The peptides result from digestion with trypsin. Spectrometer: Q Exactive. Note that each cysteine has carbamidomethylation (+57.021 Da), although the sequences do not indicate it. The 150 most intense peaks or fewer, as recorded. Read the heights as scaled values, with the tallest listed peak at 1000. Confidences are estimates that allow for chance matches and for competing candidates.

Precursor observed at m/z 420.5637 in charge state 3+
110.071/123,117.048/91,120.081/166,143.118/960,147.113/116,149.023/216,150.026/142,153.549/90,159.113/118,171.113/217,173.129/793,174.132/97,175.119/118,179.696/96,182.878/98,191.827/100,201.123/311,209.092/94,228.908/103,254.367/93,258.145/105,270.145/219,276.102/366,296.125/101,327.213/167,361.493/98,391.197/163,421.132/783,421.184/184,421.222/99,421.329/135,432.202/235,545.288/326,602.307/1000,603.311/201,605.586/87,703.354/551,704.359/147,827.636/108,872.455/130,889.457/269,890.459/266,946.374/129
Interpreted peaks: 276.102 (y2 +PC), 432.202 (y3 +R), 545.288 (y4 +I), 602.307 (y5 +G), 703.354 (y6 +T), 889.457 (y8 +SV), 171.113 (b2 +GL), 258.145 (b3 +S), 143.118 (a2), 173.129 (LS-CO internal), 201.123 (LS internal), 327.213 (GIR internal), 174.132 (LS-CO internal iso1), 603.311 (y5 iso1), 704.359 (y6 iso1), 890.459 (y8 iso1)
Likeliest peptide: GLSISVTGIRPC
P(correct): 99%
Matched intensity: 60%
Backbone bonds with an ion: 8 of 11
Neutral mass: 1258.669 Da
Specificity: one end was not made by the enzyme